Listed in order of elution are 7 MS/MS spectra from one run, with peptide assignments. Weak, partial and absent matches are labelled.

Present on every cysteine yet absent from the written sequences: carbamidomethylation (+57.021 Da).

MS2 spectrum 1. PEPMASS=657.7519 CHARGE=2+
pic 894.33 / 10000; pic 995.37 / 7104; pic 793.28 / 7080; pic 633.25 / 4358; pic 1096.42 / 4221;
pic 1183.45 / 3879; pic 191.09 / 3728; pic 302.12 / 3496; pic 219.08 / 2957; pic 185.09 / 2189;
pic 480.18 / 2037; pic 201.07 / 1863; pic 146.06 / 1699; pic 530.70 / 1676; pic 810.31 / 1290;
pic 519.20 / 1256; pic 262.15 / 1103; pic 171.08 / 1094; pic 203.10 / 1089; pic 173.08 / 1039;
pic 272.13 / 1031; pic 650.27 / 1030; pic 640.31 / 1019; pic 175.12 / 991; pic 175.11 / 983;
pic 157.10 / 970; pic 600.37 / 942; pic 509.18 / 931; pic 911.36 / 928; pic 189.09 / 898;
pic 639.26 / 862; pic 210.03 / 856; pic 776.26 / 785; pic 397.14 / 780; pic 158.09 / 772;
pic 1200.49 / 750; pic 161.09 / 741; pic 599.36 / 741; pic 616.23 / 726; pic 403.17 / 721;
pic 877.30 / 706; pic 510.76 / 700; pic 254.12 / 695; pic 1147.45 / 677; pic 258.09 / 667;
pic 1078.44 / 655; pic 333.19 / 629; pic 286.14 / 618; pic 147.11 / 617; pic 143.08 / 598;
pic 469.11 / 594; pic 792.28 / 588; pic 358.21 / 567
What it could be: unassigned

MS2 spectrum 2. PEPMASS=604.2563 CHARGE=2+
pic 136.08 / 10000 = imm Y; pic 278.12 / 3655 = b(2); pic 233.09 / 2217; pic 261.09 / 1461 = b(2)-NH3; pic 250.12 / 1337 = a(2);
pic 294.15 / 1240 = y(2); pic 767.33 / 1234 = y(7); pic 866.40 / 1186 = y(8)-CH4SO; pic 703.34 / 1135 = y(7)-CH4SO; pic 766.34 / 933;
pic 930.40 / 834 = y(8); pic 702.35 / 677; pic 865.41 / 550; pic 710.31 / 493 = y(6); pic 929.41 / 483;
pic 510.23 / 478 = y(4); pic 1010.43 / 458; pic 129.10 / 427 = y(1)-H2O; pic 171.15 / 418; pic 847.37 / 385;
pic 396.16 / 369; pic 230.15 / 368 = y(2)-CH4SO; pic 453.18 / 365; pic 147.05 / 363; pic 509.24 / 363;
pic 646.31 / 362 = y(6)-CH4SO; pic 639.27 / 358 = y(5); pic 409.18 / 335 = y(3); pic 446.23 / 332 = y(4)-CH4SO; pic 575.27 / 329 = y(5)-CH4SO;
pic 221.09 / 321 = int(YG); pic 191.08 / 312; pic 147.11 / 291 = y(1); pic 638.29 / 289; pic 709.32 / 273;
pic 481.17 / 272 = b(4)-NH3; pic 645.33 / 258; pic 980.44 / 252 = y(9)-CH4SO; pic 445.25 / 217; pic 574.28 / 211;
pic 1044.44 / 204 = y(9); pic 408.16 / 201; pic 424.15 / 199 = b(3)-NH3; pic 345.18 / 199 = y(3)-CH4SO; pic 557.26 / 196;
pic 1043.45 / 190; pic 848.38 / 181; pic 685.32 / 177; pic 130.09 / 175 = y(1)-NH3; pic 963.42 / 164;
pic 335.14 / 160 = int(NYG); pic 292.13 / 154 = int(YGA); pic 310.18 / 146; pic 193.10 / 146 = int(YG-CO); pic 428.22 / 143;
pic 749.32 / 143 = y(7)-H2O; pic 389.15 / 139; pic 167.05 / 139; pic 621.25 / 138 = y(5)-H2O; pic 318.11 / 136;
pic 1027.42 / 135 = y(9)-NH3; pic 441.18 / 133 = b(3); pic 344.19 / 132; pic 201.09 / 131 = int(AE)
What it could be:
#1 YNYGAETN(deam)M(ox)K | very high, 99%
Monoisotopic mass: 1206.4863 Da

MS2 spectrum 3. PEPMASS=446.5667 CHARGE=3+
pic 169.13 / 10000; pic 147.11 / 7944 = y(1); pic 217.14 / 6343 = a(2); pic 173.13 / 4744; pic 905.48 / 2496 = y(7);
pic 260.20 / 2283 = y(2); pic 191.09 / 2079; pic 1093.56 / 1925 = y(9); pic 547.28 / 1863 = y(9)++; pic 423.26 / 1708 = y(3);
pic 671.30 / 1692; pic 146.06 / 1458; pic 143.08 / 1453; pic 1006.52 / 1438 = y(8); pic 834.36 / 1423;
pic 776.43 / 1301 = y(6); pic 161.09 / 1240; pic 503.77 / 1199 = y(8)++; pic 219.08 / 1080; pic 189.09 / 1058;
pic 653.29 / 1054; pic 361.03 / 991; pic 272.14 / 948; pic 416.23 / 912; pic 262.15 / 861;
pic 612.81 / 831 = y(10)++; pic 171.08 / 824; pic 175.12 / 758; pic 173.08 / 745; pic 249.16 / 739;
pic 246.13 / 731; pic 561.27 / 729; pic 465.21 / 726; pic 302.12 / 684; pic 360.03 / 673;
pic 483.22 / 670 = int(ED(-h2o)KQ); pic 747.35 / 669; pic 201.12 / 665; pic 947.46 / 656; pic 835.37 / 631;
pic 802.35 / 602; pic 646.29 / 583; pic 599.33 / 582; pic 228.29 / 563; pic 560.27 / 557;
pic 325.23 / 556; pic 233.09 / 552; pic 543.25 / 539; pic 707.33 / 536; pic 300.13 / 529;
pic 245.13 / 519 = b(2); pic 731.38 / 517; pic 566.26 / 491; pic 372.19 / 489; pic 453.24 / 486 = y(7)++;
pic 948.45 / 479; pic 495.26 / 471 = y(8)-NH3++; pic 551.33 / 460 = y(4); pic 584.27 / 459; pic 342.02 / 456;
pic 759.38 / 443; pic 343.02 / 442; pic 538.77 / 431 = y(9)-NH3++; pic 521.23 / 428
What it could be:
#1 IMSTED(-h2o)KQYLK | high, 85%
Monoisotopic mass: 1336.6697 Da

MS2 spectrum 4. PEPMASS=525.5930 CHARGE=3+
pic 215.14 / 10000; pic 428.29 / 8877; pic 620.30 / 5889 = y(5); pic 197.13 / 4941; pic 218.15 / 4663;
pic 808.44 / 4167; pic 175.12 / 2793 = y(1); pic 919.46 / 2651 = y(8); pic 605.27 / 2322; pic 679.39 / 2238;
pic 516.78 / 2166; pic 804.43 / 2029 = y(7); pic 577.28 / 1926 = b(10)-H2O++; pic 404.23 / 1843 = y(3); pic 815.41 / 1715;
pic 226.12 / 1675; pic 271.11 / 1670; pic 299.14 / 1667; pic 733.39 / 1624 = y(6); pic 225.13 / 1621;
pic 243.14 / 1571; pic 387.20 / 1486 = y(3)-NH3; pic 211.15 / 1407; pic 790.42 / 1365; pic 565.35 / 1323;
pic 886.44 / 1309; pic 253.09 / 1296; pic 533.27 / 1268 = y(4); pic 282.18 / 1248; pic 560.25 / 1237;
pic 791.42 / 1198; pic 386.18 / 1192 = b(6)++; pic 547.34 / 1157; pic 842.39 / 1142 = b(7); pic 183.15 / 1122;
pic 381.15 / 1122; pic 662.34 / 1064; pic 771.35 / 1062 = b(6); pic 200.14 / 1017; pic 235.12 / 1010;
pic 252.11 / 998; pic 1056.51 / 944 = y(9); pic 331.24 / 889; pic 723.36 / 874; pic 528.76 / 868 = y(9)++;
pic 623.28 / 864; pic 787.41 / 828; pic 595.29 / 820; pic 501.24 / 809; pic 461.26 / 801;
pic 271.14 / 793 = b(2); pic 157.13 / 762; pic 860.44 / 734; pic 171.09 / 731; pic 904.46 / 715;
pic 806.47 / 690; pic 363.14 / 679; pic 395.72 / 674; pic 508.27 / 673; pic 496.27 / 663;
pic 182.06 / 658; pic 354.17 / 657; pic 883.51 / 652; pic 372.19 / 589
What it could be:
#1 K(fo)NTFHDAISETQR | moderate, 80%
#2 KNT(fo)FHDAISETQR | very low, 5%
#3 (fo)-KNTFHDAISETQR | very low, 5%
These differ only in where the modification sits.

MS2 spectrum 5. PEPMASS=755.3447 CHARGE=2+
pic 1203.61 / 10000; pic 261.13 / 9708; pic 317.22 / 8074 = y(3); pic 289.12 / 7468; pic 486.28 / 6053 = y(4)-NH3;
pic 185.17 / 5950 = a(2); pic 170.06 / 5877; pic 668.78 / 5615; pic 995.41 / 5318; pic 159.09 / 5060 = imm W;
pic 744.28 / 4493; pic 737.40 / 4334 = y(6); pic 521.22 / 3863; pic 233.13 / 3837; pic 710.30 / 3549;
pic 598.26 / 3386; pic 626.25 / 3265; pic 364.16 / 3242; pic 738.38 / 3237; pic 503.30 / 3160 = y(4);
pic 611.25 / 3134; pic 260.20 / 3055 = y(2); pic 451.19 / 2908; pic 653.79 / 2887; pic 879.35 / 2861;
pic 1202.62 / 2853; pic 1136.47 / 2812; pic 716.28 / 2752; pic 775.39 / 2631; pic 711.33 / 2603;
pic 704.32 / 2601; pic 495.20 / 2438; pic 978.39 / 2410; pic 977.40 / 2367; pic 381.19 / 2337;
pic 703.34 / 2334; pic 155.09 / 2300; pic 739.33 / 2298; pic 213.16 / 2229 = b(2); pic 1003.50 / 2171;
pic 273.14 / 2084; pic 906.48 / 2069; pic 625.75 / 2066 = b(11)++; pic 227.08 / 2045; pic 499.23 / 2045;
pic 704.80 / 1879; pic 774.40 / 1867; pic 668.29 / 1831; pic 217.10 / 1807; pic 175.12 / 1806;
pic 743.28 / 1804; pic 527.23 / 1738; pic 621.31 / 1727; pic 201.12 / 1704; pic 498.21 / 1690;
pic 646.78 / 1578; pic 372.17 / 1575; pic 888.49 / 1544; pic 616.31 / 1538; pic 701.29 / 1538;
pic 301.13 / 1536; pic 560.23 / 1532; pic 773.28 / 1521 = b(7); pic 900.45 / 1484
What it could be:
#1 VIGSPEHYAWGIK plus an iron(III) ion in place of three protons (+52.911 Da), site not determined | very low, 25%

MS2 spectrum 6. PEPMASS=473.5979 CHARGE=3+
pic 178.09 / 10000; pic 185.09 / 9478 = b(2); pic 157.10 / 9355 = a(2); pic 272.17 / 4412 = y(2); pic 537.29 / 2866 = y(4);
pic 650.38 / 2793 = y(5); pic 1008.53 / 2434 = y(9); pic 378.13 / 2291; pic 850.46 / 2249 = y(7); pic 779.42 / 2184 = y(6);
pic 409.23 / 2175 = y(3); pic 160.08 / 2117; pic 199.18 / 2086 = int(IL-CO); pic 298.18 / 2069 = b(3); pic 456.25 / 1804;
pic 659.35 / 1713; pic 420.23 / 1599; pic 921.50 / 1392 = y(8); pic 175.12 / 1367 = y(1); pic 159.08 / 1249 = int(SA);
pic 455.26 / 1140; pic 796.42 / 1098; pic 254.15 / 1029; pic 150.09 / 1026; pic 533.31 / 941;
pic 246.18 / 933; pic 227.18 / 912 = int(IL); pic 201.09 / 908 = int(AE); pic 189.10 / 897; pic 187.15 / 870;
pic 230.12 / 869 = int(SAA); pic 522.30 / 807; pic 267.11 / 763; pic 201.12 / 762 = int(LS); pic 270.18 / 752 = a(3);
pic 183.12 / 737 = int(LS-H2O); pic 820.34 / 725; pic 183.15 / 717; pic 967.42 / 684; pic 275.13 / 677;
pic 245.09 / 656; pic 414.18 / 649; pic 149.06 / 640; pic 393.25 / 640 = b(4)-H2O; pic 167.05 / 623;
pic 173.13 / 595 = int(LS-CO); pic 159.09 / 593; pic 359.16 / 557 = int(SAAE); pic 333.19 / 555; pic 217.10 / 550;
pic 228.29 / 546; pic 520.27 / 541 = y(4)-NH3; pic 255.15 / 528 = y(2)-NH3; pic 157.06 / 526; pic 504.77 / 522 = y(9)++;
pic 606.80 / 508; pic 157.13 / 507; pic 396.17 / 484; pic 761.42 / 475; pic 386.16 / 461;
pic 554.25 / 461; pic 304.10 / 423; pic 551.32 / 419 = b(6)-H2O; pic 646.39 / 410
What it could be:
#1 (+26)-SAILSAAELQHPR | moderate, 75%

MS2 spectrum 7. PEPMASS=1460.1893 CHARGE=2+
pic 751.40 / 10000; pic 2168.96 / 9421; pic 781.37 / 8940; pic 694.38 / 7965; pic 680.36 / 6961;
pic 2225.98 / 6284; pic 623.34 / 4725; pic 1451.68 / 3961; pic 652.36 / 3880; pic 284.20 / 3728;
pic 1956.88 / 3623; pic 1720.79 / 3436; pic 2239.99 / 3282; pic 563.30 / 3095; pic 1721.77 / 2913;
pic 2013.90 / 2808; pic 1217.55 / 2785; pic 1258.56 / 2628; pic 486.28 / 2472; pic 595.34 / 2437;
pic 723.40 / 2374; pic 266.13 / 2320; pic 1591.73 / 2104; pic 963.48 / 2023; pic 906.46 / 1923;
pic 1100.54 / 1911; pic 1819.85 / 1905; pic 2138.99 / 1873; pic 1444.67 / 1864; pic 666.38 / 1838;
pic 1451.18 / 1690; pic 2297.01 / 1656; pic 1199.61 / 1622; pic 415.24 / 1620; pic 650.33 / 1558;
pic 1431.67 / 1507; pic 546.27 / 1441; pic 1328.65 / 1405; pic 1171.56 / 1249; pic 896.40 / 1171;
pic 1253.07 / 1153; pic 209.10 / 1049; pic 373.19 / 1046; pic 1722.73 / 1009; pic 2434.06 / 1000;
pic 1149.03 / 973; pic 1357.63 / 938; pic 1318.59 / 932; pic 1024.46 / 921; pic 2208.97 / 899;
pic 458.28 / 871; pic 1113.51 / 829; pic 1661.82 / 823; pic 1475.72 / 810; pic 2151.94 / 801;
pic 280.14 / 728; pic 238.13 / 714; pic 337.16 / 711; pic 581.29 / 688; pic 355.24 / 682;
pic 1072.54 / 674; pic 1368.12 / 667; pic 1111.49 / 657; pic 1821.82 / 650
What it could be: no peptide assigned

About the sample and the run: Species sampled: Bombyx mori. The sample: material: whole animal; time: egg, freshly laid (white); stage: egg. The digestion used trypsin. Spectra from Orbitrap Exploris 480, fragmentation method HCD.